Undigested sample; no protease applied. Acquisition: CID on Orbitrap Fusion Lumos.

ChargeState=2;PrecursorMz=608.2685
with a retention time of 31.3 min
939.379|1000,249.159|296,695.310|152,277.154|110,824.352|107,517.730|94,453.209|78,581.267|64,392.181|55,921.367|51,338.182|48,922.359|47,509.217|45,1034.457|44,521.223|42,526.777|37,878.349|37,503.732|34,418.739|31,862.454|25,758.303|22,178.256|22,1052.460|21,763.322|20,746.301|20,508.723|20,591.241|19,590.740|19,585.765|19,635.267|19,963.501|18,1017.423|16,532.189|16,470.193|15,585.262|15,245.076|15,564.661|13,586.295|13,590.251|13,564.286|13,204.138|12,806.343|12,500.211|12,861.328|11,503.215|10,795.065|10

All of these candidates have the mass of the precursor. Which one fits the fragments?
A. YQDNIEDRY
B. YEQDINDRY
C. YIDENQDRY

C (YIDENQDRY).

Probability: 99%
Peak labels: 245.076 DE internal, 249.159 a2, 277.154 b2, 338.182 y2, 392.181 b3, 453.209 y3, 470.193 y7 2+, 503.215 b4-H2O, 508.723 b8-H2O 2+, 509.217 b8-NH3 2+, 517.730 b8 2+, 521.223 b4, 581.267 y4, 635.267 b5, 695.310 y5, 746.301 b6-NH3, 763.322 b6, 806.343 y6-H2O, 824.352 y6, 861.328 b7-NH3, 878.349 b7, 921.367 y7-H2O, 922.359 y7-NH3, 939.379 y7, 1017.423 b8-NH3, 1034.457 b8, 1052.460 y8